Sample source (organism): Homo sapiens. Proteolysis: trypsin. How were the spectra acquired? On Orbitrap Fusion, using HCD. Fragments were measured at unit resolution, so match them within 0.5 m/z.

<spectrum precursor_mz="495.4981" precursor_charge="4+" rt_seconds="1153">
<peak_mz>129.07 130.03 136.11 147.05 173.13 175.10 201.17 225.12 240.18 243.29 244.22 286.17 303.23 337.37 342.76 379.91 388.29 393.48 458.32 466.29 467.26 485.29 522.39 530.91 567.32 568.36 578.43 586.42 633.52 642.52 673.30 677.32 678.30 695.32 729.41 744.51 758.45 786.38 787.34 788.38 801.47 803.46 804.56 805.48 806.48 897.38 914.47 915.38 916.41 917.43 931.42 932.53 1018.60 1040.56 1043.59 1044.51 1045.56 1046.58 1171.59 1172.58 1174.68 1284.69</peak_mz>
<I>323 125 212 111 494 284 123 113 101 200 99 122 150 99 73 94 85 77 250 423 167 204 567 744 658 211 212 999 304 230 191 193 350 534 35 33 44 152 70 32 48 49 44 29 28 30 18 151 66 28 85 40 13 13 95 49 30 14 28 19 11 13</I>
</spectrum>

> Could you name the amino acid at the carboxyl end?
Arginine, i.e. R.

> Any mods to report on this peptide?
None.

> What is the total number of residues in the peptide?
It contains 15 residues.

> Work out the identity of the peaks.
imm Y 136.11
y1 175.10
y2-NH3 286.17
y2 303.23
b5 2+ 337.37
b7 2+ 458.32
y3 466.29
y3 isotope 467.26
b8 2+ 522.39
y4 567.32
y4 isotope 568.36
b9 2+ 586.42
b5 673.30
y5-H2O 677.32
y5-NH3 678.30
y5 695.32
a6 758.45
b6 786.38
b6 isotope 787.34
b7-H2O 897.38
b7 915.38
b7 isotope 916.41
b8 1043.59
b8 isotope 1044.51
b9 1171.59
b9 isotope 1172.58
b10 1284.69

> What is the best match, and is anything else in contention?
SYREHIEQQIQTYQR
ID confidence: 99%

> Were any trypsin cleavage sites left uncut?
1 (after R3).

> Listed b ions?
b5, b6, b7, b8, b9 and b10.